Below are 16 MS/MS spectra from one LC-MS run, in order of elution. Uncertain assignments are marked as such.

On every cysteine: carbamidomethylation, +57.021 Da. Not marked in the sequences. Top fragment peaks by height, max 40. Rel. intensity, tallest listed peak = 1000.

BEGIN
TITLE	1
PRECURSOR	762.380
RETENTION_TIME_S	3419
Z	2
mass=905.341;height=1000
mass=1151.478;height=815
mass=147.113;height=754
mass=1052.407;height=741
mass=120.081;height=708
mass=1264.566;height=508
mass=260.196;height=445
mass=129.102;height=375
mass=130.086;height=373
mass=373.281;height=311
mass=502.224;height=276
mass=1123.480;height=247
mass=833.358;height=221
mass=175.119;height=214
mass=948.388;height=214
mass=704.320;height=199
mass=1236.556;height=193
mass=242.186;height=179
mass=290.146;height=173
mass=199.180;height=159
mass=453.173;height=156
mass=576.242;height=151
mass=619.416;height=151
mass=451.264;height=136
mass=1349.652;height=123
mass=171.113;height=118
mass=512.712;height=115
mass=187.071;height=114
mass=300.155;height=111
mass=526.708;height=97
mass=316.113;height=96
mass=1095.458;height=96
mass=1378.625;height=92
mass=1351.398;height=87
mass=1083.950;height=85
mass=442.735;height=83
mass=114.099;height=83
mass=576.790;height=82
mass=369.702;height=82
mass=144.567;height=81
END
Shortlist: unidentified
Part of the spectrum fits: LGEEFDETTPDDR (2+), giving 171.113 b2, 175.119 y1, 290.146 y2, 300.155 b3, 502.224 y4, 704.320 y6, 833.358 y7, 948.388 y8, 1095.458 y9

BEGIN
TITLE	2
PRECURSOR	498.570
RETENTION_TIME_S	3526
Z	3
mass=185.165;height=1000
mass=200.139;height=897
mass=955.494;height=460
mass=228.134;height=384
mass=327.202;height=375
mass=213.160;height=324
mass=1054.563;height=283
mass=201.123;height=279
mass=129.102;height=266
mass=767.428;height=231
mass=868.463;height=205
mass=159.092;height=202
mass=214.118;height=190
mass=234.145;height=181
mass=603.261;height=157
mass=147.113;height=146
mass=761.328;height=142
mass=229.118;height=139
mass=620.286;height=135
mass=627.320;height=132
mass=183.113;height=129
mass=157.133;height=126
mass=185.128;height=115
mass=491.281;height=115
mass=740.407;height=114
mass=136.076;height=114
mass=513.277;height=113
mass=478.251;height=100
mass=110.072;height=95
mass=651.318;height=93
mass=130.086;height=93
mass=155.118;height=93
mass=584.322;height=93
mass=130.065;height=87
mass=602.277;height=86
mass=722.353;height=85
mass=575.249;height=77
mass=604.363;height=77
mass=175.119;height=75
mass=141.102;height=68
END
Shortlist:
  KGMEEWIQEESK - 90%
Assigned peaks: 147.113 y1, 234.145 y2, 620.286 y5, 575.249 b5, 761.328 b6, 129.102 y1-H2O, 130.086 y1-NH3, 602.277 y5-H2O, 603.261 y5-NH3, 159.092 imm(W)
Probable co-eluting peptide: IVNIVSGALNHAASK (3+), giving 213.160 b2, 327.202 b3, 513.277 y5, 627.320 y6, 740.407 y7, 868.463 y9, 955.494 y10, 1054.563 y11

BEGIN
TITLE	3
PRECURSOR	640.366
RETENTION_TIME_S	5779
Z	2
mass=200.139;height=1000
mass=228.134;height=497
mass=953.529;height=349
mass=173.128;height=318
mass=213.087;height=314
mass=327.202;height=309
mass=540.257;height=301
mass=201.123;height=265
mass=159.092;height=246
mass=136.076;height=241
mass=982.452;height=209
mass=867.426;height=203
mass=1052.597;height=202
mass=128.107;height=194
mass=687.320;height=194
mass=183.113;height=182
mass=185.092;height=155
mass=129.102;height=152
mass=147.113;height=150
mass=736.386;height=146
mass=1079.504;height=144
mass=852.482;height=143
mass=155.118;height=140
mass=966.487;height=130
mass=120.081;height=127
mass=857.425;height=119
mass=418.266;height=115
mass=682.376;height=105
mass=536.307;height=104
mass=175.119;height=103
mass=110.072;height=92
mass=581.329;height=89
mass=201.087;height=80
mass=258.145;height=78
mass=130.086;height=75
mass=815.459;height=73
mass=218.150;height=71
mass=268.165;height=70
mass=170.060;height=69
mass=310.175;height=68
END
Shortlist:
  NLVTGLTYSLAK - 99%
Assigned peaks: 147.113 y1, 218.150 y2, 418.266 y4, 581.329 y5, 682.376 y6, 852.482 y8, 953.529 y9, 1052.597 y10, 228.134 b2, 327.202 b3, 129.102 y1-H2O, 130.086 y1-NH3, 201.123 y2-NH3, 310.175 b3-NH3, 200.139 a2, 258.145 int(VTG), 136.076 imm(Y)
Probable co-eluting peptide: VTPDMAEFLEK (2+), giving 536.307 y4, 736.386 y6, 867.426 y7, 982.452 y8, 1079.504 y9

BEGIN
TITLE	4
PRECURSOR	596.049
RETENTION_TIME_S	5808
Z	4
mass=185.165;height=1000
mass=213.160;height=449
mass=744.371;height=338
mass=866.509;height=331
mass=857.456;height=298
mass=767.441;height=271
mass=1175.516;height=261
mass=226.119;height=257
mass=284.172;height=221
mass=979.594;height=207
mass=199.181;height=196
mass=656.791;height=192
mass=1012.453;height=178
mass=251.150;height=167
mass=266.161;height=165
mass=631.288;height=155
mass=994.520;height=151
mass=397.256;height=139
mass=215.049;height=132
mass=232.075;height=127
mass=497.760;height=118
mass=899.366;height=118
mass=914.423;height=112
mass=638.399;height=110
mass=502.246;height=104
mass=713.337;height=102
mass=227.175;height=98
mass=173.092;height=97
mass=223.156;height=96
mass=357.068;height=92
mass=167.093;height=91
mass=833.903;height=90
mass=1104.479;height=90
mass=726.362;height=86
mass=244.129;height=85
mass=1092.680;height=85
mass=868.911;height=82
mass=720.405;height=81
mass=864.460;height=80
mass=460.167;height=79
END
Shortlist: unknown

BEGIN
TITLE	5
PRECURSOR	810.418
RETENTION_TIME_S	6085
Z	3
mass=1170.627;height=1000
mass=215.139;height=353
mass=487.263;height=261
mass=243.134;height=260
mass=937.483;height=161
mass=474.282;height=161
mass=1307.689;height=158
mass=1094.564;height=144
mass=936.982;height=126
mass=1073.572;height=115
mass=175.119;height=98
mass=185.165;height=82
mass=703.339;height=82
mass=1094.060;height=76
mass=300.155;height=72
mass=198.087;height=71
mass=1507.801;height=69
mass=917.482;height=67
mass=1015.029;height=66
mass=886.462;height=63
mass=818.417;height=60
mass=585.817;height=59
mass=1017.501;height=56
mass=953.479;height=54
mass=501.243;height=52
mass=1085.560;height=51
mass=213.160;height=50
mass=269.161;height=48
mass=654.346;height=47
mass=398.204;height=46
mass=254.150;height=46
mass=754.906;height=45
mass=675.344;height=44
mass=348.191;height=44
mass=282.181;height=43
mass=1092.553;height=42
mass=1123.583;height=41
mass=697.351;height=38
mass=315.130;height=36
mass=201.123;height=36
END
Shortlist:
  LEGTGVTTYSLHPGVVQTDLWR - 99%
Assigned peaks: 175.119 y1, 474.282 y3, 818.417 y6, 917.482 y7, 1073.572 y9, 1170.627 y10, 585.817 y10^2, 1307.689 y11, 654.346 y11^2, 1507.801 y13, 886.462 y15^2, 936.982 y16^2, 1015.029 y18^2, 1094.060 y20^2, 243.134 b2, 300.155 b3, 215.139 a2, 201.123 int(VT), 254.150 int(PGV), 501.243 int(YSLH), 937.483 y16^2 isotope, 1094.564 y20^2 isotope
Probable co-eluting peptide: VLSVCSSNKPAIVEAGGMQALGLHLTDPSQR (4+), giving 213.160 b2, 487.263 y4, 703.339 y6, 953.479 y8, 1123.583 y10

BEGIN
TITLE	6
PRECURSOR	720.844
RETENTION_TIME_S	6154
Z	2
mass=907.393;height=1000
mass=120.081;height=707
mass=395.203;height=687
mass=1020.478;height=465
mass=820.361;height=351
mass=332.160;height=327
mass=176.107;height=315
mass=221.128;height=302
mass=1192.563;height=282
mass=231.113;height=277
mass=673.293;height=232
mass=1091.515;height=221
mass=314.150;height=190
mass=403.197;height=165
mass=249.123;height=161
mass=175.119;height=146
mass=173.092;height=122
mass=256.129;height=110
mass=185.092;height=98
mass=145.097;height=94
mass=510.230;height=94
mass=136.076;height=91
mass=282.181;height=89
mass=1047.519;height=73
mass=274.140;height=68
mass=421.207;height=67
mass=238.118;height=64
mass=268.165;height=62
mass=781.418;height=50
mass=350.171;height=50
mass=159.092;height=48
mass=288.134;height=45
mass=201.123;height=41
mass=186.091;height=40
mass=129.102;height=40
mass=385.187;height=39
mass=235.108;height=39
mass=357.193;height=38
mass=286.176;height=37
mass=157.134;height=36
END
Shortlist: no reliable match

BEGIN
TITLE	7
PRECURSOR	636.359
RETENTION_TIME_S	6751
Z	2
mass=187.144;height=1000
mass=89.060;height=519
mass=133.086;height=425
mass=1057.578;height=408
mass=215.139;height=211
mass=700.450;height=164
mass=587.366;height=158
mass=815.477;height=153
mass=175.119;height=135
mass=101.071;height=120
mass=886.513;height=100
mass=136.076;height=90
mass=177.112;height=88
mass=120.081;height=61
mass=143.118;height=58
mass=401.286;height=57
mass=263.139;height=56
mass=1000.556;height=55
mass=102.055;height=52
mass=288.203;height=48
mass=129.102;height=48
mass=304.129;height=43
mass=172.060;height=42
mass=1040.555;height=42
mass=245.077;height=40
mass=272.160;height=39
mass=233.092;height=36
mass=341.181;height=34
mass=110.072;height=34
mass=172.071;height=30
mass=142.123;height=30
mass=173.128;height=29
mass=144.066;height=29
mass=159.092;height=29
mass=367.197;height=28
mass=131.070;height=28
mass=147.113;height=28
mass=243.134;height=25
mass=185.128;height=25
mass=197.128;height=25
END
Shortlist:
  TLGNADIWLIR - 99%
Assigned peaks: 175.119 y1, 288.203 y2, 401.286 y3, 587.366 y4, 700.450 y5, 815.477 y6, 886.513 y7, 1000.556 y8, 1057.578 y9, 215.139 b2, 272.160 b3, 1040.555 y9-NH3, 197.128 b2-H2O, 187.144 a2, 172.071 int(GN), 159.092 imm(W)

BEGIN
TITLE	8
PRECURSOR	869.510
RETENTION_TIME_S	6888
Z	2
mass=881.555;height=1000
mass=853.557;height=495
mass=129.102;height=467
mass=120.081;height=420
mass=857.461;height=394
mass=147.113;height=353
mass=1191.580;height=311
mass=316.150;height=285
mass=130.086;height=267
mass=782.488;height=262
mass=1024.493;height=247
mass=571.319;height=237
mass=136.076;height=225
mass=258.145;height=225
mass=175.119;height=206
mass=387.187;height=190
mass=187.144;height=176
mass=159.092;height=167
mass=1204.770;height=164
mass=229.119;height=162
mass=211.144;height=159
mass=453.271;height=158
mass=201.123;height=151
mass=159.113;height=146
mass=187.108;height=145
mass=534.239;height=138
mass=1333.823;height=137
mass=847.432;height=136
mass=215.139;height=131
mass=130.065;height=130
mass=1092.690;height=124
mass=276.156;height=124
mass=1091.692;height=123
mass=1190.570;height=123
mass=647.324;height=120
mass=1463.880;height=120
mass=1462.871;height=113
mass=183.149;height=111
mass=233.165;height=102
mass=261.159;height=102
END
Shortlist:
  RGIISALAVPLLEEEK - 90%
Assigned peaks: 147.113 y1, 276.156 y2, 534.239 y4, 647.324 y5, 857.461 y7, 782.488 b8, 881.555 b9, 1091.692 b11, 1204.770 b12, 1333.823 b13, 1462.871 b14, 129.102 y1-H2O, 130.086 y1-NH3, 258.145 y2-H2O, 387.187 y3-H2O, 853.557 a9, 183.149 int(PL-CO), 201.123 int(IS), 211.144 int(PL), 453.271 int(PLLE), 1092.690 b11 isotope, 1463.880 b14 isotope

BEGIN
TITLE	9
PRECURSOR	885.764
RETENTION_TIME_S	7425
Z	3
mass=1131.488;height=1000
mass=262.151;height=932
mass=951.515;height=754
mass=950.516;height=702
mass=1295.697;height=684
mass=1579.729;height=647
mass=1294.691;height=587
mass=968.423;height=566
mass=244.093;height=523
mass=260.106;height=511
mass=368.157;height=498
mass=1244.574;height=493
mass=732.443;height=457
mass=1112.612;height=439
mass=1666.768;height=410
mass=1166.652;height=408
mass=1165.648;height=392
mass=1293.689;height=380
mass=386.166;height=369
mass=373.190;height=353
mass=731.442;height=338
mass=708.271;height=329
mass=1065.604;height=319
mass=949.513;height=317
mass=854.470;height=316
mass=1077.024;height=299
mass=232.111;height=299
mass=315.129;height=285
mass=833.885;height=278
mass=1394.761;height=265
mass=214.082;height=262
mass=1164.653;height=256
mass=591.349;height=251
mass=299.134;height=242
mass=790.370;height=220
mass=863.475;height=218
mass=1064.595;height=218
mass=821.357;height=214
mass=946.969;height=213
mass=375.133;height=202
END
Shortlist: not identified

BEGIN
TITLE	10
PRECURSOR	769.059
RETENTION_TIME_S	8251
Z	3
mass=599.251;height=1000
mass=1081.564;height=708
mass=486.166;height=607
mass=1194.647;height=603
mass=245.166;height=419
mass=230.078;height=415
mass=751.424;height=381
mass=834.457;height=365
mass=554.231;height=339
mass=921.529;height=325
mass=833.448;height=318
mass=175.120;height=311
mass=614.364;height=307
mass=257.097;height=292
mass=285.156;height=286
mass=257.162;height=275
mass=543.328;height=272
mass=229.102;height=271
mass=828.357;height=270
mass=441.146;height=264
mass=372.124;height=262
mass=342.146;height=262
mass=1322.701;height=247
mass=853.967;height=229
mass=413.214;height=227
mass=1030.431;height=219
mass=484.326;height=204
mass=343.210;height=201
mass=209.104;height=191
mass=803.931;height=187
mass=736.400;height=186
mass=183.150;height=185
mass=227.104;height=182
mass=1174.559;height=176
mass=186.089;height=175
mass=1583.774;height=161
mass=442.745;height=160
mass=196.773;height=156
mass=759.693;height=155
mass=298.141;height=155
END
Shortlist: not identified

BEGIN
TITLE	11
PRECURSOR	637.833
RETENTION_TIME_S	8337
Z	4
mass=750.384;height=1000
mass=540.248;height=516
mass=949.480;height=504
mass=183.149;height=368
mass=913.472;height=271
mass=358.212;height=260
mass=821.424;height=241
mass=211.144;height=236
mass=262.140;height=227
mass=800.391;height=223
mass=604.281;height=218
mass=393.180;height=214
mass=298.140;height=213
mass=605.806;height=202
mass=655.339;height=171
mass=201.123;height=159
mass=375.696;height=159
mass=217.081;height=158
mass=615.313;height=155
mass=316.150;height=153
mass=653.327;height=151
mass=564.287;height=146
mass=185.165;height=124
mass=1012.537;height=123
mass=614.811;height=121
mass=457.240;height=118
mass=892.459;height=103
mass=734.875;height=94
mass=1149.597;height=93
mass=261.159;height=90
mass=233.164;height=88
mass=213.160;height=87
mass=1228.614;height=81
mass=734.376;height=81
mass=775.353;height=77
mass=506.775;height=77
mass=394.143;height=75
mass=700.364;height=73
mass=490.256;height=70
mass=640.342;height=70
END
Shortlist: unidentified

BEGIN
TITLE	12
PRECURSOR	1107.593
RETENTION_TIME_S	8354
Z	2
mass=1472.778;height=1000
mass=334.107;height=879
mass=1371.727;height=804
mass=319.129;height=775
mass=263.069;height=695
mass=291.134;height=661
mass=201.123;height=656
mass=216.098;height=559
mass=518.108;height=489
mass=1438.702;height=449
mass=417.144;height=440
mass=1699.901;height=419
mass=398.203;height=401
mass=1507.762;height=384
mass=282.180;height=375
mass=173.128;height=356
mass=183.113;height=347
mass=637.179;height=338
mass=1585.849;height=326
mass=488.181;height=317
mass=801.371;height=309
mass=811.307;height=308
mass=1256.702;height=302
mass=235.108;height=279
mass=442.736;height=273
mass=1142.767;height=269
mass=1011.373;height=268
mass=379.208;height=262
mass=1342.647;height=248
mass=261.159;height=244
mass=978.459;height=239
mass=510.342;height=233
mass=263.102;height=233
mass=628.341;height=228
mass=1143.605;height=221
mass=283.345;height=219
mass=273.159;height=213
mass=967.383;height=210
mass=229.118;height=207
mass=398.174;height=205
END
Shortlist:
  VTVNTNITDLNDYLQHILK - 90%
Assigned peaks: 510.342 y4, 1143.605 y9, 1256.702 y10, 1371.727 y11, 1472.778 y12, 1585.849 y13, 1699.901 y14, 201.123 b2, 183.113 b2-H2O, 282.180 b3-H2O, 173.128 a2, 379.208 int(LQH)

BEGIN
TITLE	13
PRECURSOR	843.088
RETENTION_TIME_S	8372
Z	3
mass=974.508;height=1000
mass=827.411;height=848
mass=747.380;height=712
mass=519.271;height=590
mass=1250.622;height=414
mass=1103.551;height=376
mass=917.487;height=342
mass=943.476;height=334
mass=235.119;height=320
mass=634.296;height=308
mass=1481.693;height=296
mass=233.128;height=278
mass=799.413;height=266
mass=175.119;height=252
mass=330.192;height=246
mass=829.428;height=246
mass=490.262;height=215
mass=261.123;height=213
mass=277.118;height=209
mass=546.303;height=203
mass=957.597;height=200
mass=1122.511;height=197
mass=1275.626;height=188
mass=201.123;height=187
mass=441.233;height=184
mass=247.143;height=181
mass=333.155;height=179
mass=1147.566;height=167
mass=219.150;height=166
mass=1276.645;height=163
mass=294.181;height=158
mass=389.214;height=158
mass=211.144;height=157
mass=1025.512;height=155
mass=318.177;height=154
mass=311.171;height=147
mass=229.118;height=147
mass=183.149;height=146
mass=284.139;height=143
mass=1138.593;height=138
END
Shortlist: unknown

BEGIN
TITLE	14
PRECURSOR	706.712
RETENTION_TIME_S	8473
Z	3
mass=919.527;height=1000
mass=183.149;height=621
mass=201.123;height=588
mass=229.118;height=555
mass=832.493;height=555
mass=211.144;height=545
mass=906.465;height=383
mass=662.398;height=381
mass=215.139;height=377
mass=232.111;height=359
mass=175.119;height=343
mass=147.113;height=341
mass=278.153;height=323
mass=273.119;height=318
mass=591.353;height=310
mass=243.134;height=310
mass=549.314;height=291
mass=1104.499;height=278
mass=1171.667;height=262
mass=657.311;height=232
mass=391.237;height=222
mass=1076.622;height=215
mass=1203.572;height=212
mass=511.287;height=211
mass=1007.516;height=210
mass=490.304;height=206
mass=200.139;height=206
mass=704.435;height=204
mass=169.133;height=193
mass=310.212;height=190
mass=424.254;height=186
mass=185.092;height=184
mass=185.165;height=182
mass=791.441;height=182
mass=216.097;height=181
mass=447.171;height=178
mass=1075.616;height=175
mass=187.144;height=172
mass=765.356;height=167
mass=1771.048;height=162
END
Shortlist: no reliable match

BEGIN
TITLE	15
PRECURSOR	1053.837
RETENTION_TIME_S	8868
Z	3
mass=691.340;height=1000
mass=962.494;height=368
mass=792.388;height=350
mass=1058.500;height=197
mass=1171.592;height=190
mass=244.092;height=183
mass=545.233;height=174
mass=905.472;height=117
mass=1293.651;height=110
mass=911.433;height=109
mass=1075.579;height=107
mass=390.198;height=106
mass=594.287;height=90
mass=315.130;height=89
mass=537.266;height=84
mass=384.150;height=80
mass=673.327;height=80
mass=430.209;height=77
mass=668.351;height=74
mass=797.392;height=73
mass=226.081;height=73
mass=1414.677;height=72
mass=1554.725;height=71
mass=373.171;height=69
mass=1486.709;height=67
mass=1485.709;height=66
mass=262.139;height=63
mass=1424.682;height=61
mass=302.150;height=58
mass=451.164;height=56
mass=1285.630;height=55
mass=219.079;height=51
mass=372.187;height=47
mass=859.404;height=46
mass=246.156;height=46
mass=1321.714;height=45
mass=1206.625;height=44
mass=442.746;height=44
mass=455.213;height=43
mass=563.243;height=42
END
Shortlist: none found

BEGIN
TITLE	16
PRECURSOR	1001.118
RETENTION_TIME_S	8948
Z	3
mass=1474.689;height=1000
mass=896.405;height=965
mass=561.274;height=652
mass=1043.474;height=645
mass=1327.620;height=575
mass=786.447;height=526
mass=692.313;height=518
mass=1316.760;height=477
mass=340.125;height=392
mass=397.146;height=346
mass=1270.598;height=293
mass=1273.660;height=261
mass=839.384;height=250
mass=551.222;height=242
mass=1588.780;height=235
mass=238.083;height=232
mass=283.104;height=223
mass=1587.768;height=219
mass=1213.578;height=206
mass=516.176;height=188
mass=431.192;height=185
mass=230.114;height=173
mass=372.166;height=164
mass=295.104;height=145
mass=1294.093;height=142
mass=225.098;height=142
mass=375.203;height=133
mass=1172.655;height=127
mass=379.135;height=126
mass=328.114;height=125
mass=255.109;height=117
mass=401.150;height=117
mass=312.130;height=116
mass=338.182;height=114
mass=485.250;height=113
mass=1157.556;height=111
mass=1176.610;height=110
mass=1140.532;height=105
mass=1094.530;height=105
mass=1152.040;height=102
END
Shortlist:
  EGGGGGPGMDDIFSHIFGGGLFGFMGGQGSR - 90%
Assigned peaks: 561.274 y6, 692.313 y7, 839.384 y8, 896.405 y9, 1043.474 y10, 1213.578 y12, 1270.598 y13, 1327.620 y14, 1474.689 y15, 1587.768 y16, 1294.093 y25^2, 283.104 b4-H2O, 340.125 b5-H2O, 397.146 b6-H2O, 551.222 b8-H2O, 225.098 int(SH), 338.182 int(SHI), 372.166 int(FSH), 375.203 int(IFGG), 401.150 int(PGMD), 485.250 int(IFSH), 516.176 int(PGMDD), 1588.780 y16 isotope

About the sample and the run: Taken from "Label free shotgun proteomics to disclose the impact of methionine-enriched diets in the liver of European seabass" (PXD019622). Source organism: Dicentrarchus labrax. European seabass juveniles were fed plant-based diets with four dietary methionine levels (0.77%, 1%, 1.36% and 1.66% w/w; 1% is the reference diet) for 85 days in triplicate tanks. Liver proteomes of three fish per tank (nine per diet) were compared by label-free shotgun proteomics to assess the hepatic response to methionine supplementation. Sample conditions: material: liver; time: 85 days of feeding. Digestion enzyme: trypsin. The instrument used was Q Exactive.